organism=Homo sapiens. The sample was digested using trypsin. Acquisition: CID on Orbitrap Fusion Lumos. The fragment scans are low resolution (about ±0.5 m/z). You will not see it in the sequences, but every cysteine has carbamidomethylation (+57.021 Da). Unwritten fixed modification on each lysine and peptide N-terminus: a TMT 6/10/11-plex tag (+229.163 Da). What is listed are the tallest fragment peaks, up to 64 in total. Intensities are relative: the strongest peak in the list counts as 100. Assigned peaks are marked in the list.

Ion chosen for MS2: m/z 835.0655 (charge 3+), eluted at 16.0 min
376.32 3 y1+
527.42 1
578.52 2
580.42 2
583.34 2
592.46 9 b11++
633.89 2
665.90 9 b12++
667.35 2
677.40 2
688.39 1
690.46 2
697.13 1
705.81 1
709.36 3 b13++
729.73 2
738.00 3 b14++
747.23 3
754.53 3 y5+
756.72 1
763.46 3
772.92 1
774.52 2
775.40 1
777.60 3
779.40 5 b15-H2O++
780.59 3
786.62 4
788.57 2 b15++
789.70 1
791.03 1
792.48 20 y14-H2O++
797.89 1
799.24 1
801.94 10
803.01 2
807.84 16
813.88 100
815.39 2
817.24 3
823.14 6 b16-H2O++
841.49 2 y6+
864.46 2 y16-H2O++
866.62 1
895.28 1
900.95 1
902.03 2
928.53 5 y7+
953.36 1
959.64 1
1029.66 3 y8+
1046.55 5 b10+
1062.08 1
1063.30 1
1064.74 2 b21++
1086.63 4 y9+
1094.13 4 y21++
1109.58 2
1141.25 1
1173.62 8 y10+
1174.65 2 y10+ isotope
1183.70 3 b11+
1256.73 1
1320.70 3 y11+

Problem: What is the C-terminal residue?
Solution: K, that is, lysine.

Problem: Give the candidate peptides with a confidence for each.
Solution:
1. SPISSGSGGSHM(+15.99)SGTSSSSGM(+15.99)K (confident)

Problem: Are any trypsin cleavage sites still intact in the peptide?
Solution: Count: 0.

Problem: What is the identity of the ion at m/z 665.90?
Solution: The m/z 665.90 peak is b12++, meaning the first 12 residues (SPISSGSGGSHM), charge 2+.

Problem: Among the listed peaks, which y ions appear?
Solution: y1, y5, y6, y7, y8, y9, y10, y11 and y21.

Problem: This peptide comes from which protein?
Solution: Mediator of RNA polymerase II transcription subunit 1 (MED1, Q15648), residues 1223 to 1244.